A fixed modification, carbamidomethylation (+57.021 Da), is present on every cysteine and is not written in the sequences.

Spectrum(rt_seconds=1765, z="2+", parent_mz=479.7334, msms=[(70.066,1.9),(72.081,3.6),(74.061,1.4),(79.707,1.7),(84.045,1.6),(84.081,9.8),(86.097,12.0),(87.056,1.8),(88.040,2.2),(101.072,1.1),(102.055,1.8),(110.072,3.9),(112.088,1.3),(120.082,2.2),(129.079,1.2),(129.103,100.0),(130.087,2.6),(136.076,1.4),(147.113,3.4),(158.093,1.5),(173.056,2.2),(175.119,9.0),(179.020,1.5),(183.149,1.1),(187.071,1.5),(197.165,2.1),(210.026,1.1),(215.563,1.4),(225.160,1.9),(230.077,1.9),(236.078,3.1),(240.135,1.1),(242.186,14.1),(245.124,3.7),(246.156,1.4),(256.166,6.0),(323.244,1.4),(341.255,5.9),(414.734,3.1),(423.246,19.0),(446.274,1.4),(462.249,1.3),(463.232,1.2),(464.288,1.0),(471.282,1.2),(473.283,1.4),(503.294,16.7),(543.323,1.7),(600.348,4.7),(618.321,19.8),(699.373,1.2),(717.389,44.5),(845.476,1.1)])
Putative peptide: DGGEGPSLAR
Estimated probability: 90%
PTMs: none | Chemical formula: C38H63N13O16 | Calculated monoisotopic mass: 957.4516 Da | Intensity explained: 13% | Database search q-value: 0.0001 | From protein: Histidyl-tRNA Synthetase Similar to Histidine Ammonia-Lyase (HAL, D7G588) | Protein's organism: Ectocarpus siliculosus | Residues the ladder does not order: D1-G2, S7-L8
Explained peaks:
immonium P: 70.066
immonium E-H2O: 84.045
immonium L/I: 86.097
a(1)+: 88.040
immonium E: 102.055
immonium R-NH3: 112.088
y(1)-NH3+: 158.093
b(2)+: 173.056
y(1)+: 175.119
b(3)+: 230.077
y(2)+: 246.156
y(4)+: 446.274
y(5)+: 543.323
y(6)+: 600.348

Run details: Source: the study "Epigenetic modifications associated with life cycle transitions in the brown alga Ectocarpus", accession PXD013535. Biological source: Ectocarpus siliculosus. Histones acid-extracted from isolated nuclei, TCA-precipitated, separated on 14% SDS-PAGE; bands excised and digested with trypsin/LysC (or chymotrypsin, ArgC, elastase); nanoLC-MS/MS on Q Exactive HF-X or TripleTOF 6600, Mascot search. Sample conditions: strain: Ec32; material: histones from isolated nuclei; extract: acid-extracted histones, SDS-PAGE gel band, protease digest. Enzyme: trypsin. The measurements used Q Exactive HF-X as the mass spectrometer and HCD for fragmentation.